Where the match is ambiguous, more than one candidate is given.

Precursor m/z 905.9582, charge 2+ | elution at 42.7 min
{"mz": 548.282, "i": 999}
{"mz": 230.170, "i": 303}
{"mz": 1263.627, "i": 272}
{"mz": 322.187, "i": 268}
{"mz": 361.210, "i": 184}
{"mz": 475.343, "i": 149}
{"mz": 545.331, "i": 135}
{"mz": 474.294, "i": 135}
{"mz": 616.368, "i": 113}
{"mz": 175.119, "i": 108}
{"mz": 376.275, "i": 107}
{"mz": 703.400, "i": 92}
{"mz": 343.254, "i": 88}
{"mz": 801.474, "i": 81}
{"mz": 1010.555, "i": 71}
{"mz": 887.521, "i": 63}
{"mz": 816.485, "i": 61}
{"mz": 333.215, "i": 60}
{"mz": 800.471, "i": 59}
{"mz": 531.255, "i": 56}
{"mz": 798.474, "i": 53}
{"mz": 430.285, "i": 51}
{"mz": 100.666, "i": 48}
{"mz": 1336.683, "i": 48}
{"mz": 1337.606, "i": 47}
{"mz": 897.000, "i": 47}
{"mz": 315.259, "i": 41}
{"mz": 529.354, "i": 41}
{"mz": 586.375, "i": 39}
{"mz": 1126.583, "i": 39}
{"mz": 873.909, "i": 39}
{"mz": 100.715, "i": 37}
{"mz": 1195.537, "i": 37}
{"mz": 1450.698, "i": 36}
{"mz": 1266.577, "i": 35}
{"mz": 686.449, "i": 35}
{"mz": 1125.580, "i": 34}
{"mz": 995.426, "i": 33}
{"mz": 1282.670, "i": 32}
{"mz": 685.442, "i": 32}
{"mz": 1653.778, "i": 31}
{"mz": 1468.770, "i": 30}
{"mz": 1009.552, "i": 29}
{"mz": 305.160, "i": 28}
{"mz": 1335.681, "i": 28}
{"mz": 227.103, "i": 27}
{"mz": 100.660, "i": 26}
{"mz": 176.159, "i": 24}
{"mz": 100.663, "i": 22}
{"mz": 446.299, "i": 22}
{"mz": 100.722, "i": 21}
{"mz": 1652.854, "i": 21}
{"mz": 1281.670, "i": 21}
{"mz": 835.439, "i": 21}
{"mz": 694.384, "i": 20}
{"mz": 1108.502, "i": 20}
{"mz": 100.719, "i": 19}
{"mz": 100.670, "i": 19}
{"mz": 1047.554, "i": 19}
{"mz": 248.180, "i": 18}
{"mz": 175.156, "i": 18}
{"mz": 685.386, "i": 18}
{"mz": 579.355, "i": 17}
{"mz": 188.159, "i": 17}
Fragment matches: 175.119 is y1, 227.103 is int PE, 230.170 is intact tag, 305.160 is y2-NH3, 322.187 is y2, 333.215 is a1, 361.210 is b1, 446.299 is a2, 474.294 is b2, 531.255 is y4-NH3, 545.331 is b3, 548.282 is y4, 616.368 is b4, 685.386 is b5-H2O, 703.400 is b5, 798.474 is b6-H2O, 816.485 is b6, 887.521 is b7, 995.426 is y8, 1047.554 is b8, 1108.502 is y9, 1195.537 is y10, 1263.627 is b10, 1266.577 is y11, 1337.606 is y12, 1450.698 is y13
Hits:
1) [+229.1629]-MLAASIAC[+57.0215]TDPEFR | 0.99
PTMs: a TMT 6/10/11-plex tag on the N-terminus and carbamidomethylation on C8; Formula: C75[13C]4H128N19[15N]O24S2; Calculated monoisotopic mass: 1809.8956 Da; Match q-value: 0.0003; Species: Oceanidesulfovibrio marinus; Observed mass: 1809.902 Da; Order taken from the database: T9-D10, P11-E12

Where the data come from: Species: Oceanidesulfovibrio marinus. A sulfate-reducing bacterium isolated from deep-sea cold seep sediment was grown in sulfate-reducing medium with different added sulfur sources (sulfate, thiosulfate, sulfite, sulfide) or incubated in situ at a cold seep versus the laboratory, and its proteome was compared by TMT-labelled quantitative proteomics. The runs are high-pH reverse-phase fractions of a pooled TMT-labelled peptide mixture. Protease used: trypsin. Tandem mass spectra were obtained on Q Exactive Plus by means of HCD fragmentation.